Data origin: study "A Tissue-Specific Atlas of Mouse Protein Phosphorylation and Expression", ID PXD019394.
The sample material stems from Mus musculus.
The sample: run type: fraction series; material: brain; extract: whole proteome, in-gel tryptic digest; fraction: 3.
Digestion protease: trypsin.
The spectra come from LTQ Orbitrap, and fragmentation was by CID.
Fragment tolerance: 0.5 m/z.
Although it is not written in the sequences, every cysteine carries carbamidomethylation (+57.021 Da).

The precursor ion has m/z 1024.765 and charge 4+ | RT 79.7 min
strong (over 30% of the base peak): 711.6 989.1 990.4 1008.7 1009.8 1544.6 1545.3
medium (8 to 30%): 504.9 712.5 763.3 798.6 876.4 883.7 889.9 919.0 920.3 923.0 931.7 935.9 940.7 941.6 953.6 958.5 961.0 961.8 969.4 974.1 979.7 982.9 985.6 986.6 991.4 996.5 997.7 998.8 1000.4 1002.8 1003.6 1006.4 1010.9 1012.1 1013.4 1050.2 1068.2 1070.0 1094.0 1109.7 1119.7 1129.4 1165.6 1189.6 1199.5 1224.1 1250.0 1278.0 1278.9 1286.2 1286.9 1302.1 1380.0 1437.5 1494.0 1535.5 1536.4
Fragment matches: 711.6 is y7 | 798.6 is y8 | 1008.7 is y10 | 504.9 is y10 2+ | 1109.7 is y11 | 1250.0 is y24 2+ | 940.7 is b9 | 1544.6 is b30 2+ | 990.4 is b20-H2O 2+ | 712.5 is y7 13C | 941.6 is b9 13C | 1009.8 is y10 13C
Putative peptide: FPPGLEVAEQSSGELGPGN(deam)EPAAHSLWDLTPLSPAPLASR (0.55) / FPPGLEVAEQ(deam)SSGELGPGNEPAAHSLWDLTPLSPAPLASR (0.10)